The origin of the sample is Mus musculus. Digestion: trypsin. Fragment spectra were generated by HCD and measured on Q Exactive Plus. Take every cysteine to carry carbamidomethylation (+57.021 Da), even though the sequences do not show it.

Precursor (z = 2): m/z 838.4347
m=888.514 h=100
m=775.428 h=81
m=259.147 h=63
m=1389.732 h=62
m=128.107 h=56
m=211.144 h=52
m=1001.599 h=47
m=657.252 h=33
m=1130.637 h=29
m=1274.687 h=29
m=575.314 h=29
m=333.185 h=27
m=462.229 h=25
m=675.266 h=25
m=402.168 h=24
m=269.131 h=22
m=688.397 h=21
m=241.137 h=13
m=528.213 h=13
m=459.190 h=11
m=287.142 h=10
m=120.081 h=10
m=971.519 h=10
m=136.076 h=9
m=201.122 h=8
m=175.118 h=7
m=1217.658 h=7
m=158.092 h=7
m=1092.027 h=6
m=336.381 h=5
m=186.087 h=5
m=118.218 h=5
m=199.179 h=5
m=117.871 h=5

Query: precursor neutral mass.
It comes to 1674.855 Da, via (m/z − 1.00728) × 2.

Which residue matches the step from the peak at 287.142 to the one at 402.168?
Subtraction gives 115.026, which matches the residue mass of aspartate (D) (115.027).

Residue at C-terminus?
Arginine, written R.

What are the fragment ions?
175.118 -> y1 +R, 333.185 -> y3 +SA, 462.229 -> y4 +E, 575.314 -> y5 +L, 688.397 -> y6 +L, 775.428 -> y7 +S, 888.514 -> y8 +L, 1001.599 -> y9 +I, 1130.637 -> y10 +E, 1217.658 -> y11 +S, 1274.687 -> y12 +G, 1389.732 -> y13 +D, 287.142 -> b2 +[Delta:H(2)C(2)]-LM[Oxidation], 402.168 -> b3 +D, 459.190 -> b4 +G, 675.266 -> b6 +SE, 158.092 -> y1-NH3, 269.131 -> b2-H2O, 528.213 -> b5-H2O, 657.252 -> b6-H2O, 259.147 -> a2, 201.122 -> internal LS

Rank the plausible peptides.
[Delta:H(2)C(2)]-LM[Oxidation]DGSEILSLLESAR
Probability correct: 90%
Runners-up: n/a

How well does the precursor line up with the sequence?
The calculated m/z is 838.4322, so the error is +3.0 ppm.

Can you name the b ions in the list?
b2, b3, b4 and b6.

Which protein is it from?
Band 4.1-like protein 3 (Epb41l3, Q9WV92), residues 631 to 645.